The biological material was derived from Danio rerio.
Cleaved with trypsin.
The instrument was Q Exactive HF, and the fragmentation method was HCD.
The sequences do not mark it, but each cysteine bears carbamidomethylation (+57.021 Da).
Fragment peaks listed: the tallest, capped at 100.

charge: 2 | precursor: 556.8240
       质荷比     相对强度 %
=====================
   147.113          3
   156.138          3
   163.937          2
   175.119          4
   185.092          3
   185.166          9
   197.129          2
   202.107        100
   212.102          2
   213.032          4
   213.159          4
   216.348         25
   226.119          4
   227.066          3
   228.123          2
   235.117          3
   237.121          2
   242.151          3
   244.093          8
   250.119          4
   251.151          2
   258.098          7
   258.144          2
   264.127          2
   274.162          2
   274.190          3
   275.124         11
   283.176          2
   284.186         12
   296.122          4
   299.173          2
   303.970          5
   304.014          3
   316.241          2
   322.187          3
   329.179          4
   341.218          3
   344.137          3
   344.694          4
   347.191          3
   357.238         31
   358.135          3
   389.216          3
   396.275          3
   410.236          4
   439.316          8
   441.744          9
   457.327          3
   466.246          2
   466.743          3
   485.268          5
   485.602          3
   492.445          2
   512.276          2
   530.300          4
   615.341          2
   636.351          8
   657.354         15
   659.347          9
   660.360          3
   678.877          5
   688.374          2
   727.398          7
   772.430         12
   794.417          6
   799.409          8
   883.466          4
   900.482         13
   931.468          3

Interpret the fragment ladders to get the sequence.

The precursor at m/z 556.8240, charge 2+, has a neutral mass of 1111.633 Da.

Reading the y ions from the C-terminus, with water plus a proton (19.018) as the start:
y1 175.119: +156.101 = R
y2 274.190: +99.071 = V
y4 530.300: +256.110 = tentatively Q + Q
y5 659.347: +129.047 = E
y6 772.430: +113.083 = L/I
y7 900.482: +128.052 = Q
Step from the final y ion to the whole peptide (MH+): 212.16 = maybe L/I + V; order not shown

For the b series, read from the N-terminus and start from a proton (1.007):
b2 213.159: +212.152 = maybe L/I + V; order not shown
b3 341.218: +128.059 = Q

Sequence with mass gaps: (212.152 Da)QLE(256.110 Da)VR. Each L may be isoleucine.

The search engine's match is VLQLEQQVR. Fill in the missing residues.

VL accounts for the 212.152 gap (calc. 212.152).
QQ accounts for the 256.110 gap (calc. 256.117).
Whole peptide: calculated 1111.635 Da, measured 1111.633.

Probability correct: 99%
Fragment assignments: y(1) = 175.119; a(2) = 185.166; b(2) = 213.159; y(2) = 274.190; b(3) = 341.218; y(7)-H2O++ = 441.744; y(4) = 530.300; y(5) = 659.347; y(6) = 772.430; y(7)-NH3 = 883.466; y(7) = 900.482